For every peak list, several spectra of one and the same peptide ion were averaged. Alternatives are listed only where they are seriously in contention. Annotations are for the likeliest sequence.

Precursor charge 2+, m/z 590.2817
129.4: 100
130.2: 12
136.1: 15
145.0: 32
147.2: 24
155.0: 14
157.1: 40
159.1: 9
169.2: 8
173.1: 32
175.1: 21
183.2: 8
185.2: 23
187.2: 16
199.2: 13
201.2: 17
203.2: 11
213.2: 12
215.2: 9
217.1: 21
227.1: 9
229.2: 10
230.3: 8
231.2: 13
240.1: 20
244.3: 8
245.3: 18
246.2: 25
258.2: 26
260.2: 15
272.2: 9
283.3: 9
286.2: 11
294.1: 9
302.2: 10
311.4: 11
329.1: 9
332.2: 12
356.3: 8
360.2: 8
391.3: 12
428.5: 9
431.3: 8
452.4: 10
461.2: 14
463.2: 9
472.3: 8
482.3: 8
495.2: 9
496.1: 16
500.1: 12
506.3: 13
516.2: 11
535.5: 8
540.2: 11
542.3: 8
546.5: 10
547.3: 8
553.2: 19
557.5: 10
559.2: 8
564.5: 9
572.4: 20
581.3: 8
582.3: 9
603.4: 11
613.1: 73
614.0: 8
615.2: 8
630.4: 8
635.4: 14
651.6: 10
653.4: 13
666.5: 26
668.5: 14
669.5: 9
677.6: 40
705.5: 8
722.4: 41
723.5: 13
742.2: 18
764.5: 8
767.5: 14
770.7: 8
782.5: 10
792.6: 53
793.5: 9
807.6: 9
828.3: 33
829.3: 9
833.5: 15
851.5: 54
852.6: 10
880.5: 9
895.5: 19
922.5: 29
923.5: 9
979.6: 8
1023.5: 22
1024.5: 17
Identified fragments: 147.2 [y1+], 157.1 [b2+], 240.1 [b3-H2O+], 258.2 [b3+], 260.2 [y2+], 391.3 [y3+], 506.3 [y4+], 581.3 [p-H2O++], 635.4 [y5+], 722.4 [y6+], 723.5 [y6+ isotope], 851.5 [y7+], 852.6 [y7+ isotope], 922.5 [y8+], 923.5 [y8+ isotope], 1023.5 [y9+], 1024.5 [y9+ isotope]
Sequence: GVTAESEDMIK
Confidence: 0.99
PTMs: none
Formula: C48H82N12O20S
Calculated mass: 1178.5489 Da
Order not fixed by the main ion series: G1-V2

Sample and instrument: The sample analysed here came from Zea mays. Fragmentation was carried out by HCD. Fragments were measured at unit resolution, so match them within 0.5 m/z.